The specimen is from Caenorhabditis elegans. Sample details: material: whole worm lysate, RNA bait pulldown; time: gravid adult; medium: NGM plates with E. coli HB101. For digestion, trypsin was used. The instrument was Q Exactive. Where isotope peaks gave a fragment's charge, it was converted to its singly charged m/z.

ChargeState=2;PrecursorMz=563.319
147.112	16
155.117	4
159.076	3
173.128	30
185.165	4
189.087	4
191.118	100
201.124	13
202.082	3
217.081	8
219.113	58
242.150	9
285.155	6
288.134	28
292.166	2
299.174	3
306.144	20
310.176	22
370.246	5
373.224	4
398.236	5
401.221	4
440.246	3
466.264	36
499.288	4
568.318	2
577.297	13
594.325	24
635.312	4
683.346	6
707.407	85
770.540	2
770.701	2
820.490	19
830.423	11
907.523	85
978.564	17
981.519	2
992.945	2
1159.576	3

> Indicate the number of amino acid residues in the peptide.
A total of 10 residues.

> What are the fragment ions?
{"y1": 147.112, "AS internal": 159.076, "SI-CO internal": 173.128, "a2": 191.118, "SI internal": 201.124, "b2": 219.113, "IQ internal": 242.150, "QGV internal": 285.155, "b3-H2O": 288.134, "y2-H2O": 292.166, "b3": 306.144, "y2": 310.176, "IQGV internal": 398.236, "b4-H2O": 401.221, "y4": 466.264, "y5-NH3": 577.297, "y5": 594.325, "y6": 707.407, "y7": 820.490, "y8": 907.523, "y9": 978.564}

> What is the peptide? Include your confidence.
FASIIQGVYK (0.99)

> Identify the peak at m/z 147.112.
The peak at m/z 147.112 is y1: the last residue (K), charge 1+.

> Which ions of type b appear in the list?
b2 and b3.

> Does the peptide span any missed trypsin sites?
No, none.